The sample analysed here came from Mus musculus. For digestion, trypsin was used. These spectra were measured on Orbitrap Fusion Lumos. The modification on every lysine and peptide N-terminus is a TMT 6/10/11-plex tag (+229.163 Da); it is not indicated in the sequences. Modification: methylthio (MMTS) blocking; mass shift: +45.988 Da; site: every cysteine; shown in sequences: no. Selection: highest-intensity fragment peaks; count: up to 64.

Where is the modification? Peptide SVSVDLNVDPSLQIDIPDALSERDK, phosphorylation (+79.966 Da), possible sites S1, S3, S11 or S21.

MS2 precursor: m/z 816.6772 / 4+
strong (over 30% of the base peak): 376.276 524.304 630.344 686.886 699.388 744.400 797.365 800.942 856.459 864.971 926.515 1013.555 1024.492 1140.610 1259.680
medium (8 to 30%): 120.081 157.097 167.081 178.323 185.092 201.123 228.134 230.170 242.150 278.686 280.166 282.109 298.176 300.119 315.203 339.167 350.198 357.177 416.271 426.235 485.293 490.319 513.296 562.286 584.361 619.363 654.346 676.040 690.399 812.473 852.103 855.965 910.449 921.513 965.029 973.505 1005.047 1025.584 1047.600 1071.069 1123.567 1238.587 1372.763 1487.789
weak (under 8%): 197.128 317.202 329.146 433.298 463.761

For b1 at 317.202 and b2 at 416.271, S3 gives a match and placement on S1 gives none. The observation of b5 at 797.365, y16^2 at 1013.555 and b7 at 1024.492 is consistent with S3 and inconsistent with S11. The signal assigned to y9^2 at 630.344, y10^2 at 686.886 and y11^2 at 744.400 is compatible with S3 and not with S21. SVS[Phospho]VDLNVDPSLQIDIPDALSERDK, with S3 as the site.

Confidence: firm, 99%
Matched peaks:
ion	m/z
y10^2	686.886
y11^2	744.400
b5-98	699.388
y9^2	630.344
y12^2	800.942
y7^2	524.304
y16^2	1013.555
b9-98	1140.610
b5	797.365
y13^2	864.971
y9	1259.680
b7-98	926.515
y1	376.276
y13-17^2	856.459
b7	1024.492
b4-98	584.361
b6	910.449
internal-PSLQ	426.235
intact tag	230.170
b6-98	812.473
b9	1238.587
y7	1047.600
internal-DPS-18	282.109
internal-PS	185.092
y14^2	921.513
b3-98	485.293
y15^2	965.029
internal-PSLQID	654.346
b8-98	1025.584
b8	1123.567
internal-PSL-18	280.166
internal-LQ	242.150
internal-PS-18	167.081
b2	416.271
internal-SL	201.123
internal-DPS	300.119
internal-QID	357.177
y11	1487.789
internal-PS-28	157.097
y16^3	676.040
y3-18^2	315.203
y17^2	1071.069
y16-17^2	1005.047
y13-18^2	855.965
internal-LN	228.134
internal-PSL	298.176
y10	1372.763
b1	317.202
internal-NVD	329.146